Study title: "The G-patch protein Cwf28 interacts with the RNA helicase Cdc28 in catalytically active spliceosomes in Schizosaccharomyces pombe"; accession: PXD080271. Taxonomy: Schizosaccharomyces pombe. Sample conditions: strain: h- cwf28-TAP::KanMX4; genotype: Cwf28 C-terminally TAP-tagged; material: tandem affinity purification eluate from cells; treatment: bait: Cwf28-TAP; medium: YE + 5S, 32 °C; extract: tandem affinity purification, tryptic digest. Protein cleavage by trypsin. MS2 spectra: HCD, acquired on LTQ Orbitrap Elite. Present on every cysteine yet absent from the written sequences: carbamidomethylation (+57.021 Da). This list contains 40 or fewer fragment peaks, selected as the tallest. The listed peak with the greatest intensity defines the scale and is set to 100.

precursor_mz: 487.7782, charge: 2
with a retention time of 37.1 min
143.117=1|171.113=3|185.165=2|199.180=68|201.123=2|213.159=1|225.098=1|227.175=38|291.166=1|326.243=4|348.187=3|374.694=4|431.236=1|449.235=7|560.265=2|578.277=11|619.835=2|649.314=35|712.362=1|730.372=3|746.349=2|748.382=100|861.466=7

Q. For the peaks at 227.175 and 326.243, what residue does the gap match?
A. Subtraction gives 99.068, which matches the residue mass of valine (V) (99.068).

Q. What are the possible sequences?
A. LIVAETGSGK [0.99]

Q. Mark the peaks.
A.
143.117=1 int. VA-CO|171.113=3 int. VA|185.165=2 int. IV-CO|199.180=68 a2|201.123=2 unassigned|213.159=1 int. IV|225.098=1 unassigned|227.175=38 b2|291.166=1 y3|326.243=4 b3|348.187=3 y4|374.694=4 y8^2+|431.236=1 y9^2+|449.235=7 y5|560.265=2 y6-H2O|578.277=11 y6|619.835=2 unassigned|649.314=35 y7|712.362=1 unassigned|730.372=3 y8-H2O|746.349=2 unassigned|748.382=100 y8|861.466=7 y9

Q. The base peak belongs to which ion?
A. m/z 748.382: y8, the last 8 residues (VAETGSGK), charge 1+.